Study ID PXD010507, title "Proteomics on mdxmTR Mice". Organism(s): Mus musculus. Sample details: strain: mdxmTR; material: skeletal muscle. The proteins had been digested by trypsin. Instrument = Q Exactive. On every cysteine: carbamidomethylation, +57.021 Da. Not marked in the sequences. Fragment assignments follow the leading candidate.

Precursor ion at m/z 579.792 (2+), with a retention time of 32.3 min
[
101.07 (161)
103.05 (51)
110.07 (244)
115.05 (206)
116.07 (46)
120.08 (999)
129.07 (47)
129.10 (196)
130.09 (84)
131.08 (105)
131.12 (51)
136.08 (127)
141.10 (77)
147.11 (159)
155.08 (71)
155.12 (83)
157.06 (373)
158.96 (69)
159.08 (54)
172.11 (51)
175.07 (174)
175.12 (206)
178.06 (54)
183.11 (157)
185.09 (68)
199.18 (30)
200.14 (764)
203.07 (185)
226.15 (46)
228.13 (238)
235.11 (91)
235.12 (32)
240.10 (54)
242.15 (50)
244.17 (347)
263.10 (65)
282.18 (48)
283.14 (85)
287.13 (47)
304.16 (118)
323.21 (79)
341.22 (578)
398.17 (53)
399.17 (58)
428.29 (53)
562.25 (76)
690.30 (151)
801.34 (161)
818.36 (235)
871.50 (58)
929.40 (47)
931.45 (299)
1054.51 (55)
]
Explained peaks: imm. Q 101.07, y1 175.12, a2 200.14, b2 228.13, y2-NH3 287.13, y2 304.16, b3-H2O 323.21, b3 341.22, y4 562.25, y5 690.30, y6-NH3 801.34, y6 818.36, y7 931.45
Peptide candidates:
1) NLLQQEEER (prob. 0.99)
Molecular formula: C47H79N15O19; Theoretical neutral mass: 1157.5677 Da